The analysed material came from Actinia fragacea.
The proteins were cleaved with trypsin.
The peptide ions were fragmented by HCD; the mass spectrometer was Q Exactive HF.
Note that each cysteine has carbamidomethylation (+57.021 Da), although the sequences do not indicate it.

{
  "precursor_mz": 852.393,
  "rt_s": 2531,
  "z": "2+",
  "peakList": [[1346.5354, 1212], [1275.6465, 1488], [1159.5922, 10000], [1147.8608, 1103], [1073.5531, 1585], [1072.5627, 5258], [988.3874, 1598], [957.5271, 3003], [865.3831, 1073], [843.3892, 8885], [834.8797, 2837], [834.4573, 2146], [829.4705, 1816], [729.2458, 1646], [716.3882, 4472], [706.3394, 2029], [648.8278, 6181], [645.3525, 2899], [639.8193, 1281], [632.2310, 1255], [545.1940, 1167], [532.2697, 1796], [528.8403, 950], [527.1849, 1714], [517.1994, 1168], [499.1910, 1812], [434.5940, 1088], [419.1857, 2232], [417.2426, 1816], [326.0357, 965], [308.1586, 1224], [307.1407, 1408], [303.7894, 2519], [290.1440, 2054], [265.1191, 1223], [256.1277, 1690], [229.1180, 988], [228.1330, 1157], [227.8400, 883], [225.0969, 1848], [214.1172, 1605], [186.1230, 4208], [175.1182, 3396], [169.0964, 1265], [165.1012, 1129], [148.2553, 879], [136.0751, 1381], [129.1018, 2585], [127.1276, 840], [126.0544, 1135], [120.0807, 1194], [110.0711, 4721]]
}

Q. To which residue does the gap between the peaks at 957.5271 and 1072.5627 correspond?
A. Observed difference: 115.0356. Matching residue: aspartate (D). Residue mass: 115.0269.

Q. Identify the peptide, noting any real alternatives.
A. EYDHSDQIALLEDR
Probability correct: 99%
Next best: none found

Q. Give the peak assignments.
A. imm(H) at 110.0711, imm(Y) at 136.0751, y1 at 175.1182, int(HS) at 225.0969, a2 at 265.1191, y2 at 290.1440, y3 at 419.1857, a4 at 517.1994, b4-H2O at 527.1849, y4 at 532.2697, b4 at 545.1940, b5 at 632.2310, y11-H2O^2 at 639.8193, y5 at 645.3525, y11^2 at 648.8278, y12^2 at 706.3394, y6 at 716.3882, b6-H2O at 729.2458, y7 at 829.4705, precursor-H2O^2 at 843.3892, y8 at 957.5271, b8 at 988.3874, y9 at 1072.5627, y10 at 1159.5922

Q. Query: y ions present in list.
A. y1, y2, y3, y4, y5, y6, y7, y8, y9, y10, y11 and y12.

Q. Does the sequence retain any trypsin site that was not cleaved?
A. None.

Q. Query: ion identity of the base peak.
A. At m/z 1159.5922 the ion is y10, which denotes the last 10 residues (SDQIALLEDR), charge 1+.

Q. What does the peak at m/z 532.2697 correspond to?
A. What appears at m/z 532.2697 is y4, namely the last 4 residues (LEDR), charge 1+.